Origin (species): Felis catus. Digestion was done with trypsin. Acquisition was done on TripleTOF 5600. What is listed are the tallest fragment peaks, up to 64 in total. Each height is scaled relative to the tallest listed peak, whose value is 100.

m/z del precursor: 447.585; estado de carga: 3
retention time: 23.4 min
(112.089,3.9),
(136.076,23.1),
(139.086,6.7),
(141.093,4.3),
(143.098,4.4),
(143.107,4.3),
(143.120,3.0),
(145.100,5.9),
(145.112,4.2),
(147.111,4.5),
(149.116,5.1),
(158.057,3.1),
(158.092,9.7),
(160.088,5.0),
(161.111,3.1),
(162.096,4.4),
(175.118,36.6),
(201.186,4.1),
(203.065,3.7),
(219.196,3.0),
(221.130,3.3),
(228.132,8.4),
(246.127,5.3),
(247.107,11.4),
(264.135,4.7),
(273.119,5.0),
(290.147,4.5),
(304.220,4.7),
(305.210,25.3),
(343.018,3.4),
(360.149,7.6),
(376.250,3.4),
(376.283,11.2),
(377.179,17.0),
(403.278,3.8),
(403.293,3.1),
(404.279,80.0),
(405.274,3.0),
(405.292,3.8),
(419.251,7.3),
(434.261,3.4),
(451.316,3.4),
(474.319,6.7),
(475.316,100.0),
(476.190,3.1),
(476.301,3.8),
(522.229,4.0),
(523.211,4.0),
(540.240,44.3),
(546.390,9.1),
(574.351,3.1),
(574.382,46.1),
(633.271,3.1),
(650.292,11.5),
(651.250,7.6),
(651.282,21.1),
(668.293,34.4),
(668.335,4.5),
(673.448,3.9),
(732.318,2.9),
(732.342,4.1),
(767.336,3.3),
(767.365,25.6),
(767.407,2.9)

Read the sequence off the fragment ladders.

With a charge of 3+, the precursor at m/z 447.585 amounts to 1339.733 Da as a neutral molecule.

y ladder from the C-terminus, baseline water + proton = 19.018:
y1 175.118: +156.100 = R
y2 290.147: +115.029 = D
y3 377.179: +87.032 = S
y4 540.240: +163.061 = Y
y5 668.293: +128.053 = Q
y6 767.365: +99.072 = V
Remaining mass between the last y ion and MH+: 573.38 = a mass that would fit L/I + R, after taking off the terminal +304.21

From a start of one proton (1.007), the b ions read from the N-terminal end:
b1 404.279: +403.272 = V with the terminal +304.21
b2 475.316: +71.037 = A
b3 574.382: +99.066 = V
b4 673.448: +99.066 = V

It matches (+304.21)-VAVVQYSDR, which is 1339.740 Da by calculation.

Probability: 0.99
Fragment annotation:
  475.316 b2
  404.279 b1
  574.382 b3
  540.240 y4
  175.118 y1
  668.293 y5
  767.365 y6
  305.210 intact tag
  136.076 Imm-Y
  651.282 y5-NH3
  377.179 y3
  650.292 y5-H2O
  376.283 a1
  158.092 y1-NH3
  546.390 a3
  228.132 int VQ
  360.149 y3-NH3
  273.119 y2-NH3
  290.147 y2
  523.211 y4-NH3
  522.229 y4-H2O
  673.448 b4
  203.065 int SD